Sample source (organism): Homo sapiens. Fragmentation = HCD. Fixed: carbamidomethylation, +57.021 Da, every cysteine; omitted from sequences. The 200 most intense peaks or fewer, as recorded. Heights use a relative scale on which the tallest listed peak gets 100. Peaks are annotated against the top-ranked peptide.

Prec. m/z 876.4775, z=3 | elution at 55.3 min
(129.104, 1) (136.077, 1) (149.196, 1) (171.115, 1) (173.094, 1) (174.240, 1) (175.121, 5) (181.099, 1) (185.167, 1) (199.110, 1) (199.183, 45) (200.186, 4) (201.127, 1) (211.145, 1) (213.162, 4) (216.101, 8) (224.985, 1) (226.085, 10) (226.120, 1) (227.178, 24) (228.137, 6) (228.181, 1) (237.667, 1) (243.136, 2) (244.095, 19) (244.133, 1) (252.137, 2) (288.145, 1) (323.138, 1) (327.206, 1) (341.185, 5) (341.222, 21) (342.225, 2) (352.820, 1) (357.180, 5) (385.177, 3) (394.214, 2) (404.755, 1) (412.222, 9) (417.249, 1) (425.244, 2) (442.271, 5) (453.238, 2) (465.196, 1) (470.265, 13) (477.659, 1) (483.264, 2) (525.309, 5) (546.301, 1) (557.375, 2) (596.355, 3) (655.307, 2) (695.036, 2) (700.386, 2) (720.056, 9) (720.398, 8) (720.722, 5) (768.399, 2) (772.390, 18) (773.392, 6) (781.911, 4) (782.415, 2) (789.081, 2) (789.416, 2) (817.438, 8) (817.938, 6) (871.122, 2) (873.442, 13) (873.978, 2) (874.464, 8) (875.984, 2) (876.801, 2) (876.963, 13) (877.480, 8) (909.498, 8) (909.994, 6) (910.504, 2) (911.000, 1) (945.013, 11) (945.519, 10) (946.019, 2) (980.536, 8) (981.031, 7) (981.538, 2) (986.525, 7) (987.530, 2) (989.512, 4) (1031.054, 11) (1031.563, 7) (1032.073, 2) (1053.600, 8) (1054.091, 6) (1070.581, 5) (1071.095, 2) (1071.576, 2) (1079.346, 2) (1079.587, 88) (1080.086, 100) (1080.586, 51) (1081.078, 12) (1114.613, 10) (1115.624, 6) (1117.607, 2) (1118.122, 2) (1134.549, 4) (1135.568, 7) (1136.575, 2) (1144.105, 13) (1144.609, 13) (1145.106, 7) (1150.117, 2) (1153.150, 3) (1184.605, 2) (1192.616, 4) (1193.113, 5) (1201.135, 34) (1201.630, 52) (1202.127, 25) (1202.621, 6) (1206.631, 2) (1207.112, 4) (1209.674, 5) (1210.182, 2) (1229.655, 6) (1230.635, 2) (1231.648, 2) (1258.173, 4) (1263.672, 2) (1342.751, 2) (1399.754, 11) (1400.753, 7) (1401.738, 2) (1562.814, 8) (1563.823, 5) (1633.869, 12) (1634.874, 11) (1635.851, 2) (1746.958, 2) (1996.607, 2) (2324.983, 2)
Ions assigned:
y21^2 13C: 1080.086
y21^2: 1079.587
y23^2 13C: 1201.630
y21^2 13C2: 1080.586
a2: 199.183
y23^2: 1201.135
y23^2 13C2: 1202.127
y22^2: 1144.105
y22^2 13C: 1144.609
y15: 1633.869
y21^2 13C3: 1081.078
y18^2: 945.013
y20^2: 1031.054
y13: 1399.754
y15 13C: 1634.874
y18^2 13C: 945.519
y17^2: 909.498
y15^2: 817.438
y14: 1562.814
y19^2: 980.536
y20^2 13C: 1031.563
y19^2 13C: 981.031
y13 13C: 1400.753
y22^2 13C2: 1145.106
y11: 1229.655
y15^2 13C: 817.938
y17^2 13C: 909.994
y23^2 13C3: 1202.621
y21-H2O^2: 1070.581
y14 13C: 1563.823
y23-NH3^2 13C: 1193.113
y23-NH3^2: 1192.616
a2 13C: 200.186
y14^2: 781.911
y16^2: 873.978
y19^2 13C2: 981.538
y16: 1746.958
y12: 1342.751
y4-NH3^2: 243.136
y18^2 13C2: 946.019
y14^2 13C: 782.415
y20^2 13C2: 1032.073
y13^2: 700.386
imm Y: 136.077
Hits:
1. IINEPTAAAIAYGLDKKVGAERN(+0.98)VL - 0.90
PTMs: deamidation on N23
Formula: C117H195N31O37
Theoretical neutral mass: 2626.4330 Da
Protein: Heat shock cognate 71 kDa protein (HSPA8, P11142)
Location: 172-196
Organism: Homo sapiens
Order not shown by the fragments: D15-L25